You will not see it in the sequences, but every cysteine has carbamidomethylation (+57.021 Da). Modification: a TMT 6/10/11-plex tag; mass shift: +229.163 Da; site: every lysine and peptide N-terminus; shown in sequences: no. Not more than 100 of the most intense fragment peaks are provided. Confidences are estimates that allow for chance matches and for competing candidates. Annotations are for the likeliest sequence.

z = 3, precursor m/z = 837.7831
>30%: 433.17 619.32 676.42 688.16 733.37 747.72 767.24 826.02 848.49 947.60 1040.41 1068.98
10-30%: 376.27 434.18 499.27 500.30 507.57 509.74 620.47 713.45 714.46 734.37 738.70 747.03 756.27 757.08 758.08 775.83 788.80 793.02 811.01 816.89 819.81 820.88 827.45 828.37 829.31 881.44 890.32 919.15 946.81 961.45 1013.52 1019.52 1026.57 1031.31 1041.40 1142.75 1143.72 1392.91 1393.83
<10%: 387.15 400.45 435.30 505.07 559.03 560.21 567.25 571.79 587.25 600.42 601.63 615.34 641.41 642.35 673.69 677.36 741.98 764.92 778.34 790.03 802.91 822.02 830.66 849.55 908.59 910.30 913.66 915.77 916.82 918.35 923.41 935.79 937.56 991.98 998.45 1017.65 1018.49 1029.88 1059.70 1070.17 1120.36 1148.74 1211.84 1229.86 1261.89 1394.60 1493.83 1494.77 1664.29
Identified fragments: [(376.27, "y1"), (433.17, "y2"), (434.18, "y2 13C"), (499.27, "b3"), (500.30, "b3 13C"), (509.74, "y8(2+)"), (600.42, "b4"), (615.34, "b9(2+)"), (619.32, "y3"), (620.47, "y3 13C"), (676.42, "y4"), (677.36, "y4 13C"), (688.16, "b10-18(2+)"), (713.45, "b5"), (714.46, "b5 13C"), (733.37, "y5"), (734.37, "y5 13C"), (747.72, "b11(2+)"), (775.83, "b12(2+)"), (827.45, "b6"), (848.49, "y6"), (849.55, "y6 13C"), (918.35, "b15(2+)"), (946.81, "b16(2+)"), (961.45, "y7"), (1013.52, "b7"), (1018.49, "y8"), (1040.41, "b17(2+)"), (1059.70, "b18-18(2+)"), (1068.98, "b18(2+)"), (1142.75, "b8"), (1143.72, "b8 13C"), (1493.83, "b11"), (1494.77, "b11 13C")]
Shortlist:
1) GLVTLNWESYTGLDGGWGK: firm, 99%
PTMs: only the fixed ones; Bond coverage: 15 of 18; Species: Paratrimastix pyriformis; Precursor neutral mass: 2510.327 Da; Order not fixed by the main ion series: G1-V3, Y10-T11

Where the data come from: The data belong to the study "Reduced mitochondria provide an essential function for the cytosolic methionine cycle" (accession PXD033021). The analysed material came from Paratrimastix pyriformis. The sample was digested using trypsin. These are CID spectra acquired on Orbitrap Fusion. Fragment tolerance: 0.5 m/z.